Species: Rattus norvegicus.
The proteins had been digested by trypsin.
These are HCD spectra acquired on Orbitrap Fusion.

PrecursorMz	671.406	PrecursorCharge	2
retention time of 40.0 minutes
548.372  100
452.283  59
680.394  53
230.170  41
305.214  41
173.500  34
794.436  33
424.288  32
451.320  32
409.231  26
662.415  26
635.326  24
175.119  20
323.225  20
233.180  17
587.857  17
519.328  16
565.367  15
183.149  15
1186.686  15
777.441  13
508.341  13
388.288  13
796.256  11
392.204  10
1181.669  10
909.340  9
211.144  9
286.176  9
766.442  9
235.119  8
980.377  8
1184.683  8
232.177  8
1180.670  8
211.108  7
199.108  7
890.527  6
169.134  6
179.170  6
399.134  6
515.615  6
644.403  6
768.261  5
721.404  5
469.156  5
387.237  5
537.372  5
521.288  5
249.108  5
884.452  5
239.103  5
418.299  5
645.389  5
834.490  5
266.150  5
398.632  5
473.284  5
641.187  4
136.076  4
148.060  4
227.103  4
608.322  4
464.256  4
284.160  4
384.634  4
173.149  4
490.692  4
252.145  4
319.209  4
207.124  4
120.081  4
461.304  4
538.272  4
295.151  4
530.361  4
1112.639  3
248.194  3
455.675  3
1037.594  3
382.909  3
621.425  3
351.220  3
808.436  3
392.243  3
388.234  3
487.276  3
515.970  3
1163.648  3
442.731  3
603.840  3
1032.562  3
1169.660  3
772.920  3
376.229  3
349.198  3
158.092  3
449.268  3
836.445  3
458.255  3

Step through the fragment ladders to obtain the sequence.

Given a precursor m/z of 671.406 and a charge of 2+, the neutral mass equals 1340.797 Da.

y series, reading in from the C-terminus, initial value water plus a proton (19.018):
y1 451.320: +432.302 = K(+304.21)
y2 508.341: +57.021 = G
y4 680.394: +172.053 = a gap consistent with D + G
y6 890.527: +210.133 = a gap consistent with L/I + P
Subtract the last y ion from the whole peptide (MH+): 451.28 = F with the terminal +304.21

From the N-terminus, the b series, with one proton (1.007) as its origin:
b1 452.283: +451.276 = F with the terminal +304.21
b2 565.367: +113.084 = L/I
b3 662.415: +97.048 = P
b4 777.441: +115.026 = D
Spacing between the final b ion and MH+ minus water: 546.35 = a gap consistent with K(+304.21) + N

The complement of y 508.341 lies 57.03 from b 777.441: G

With a calculated mass of 1340.795 Da, (+304.21)-FLPDGGK(+304.21) is the matched peptide. The steps do not tell L from I, so the letters chosen there are not shown by the ladders.

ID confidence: almost certain, 99%
Assigned peaks:
* 451.320 = y1
* 508.341 = y2
* 680.394 = y4
* 890.527 = y6
* 452.283 = b1
* 565.367 = b2
* 662.415 = b3
* 777.441 = b4
* 644.403 = b3-H2O
* 424.288 = a1
* 537.372 = a2
* 120.081 = immonium F
* 305.214 = intact tag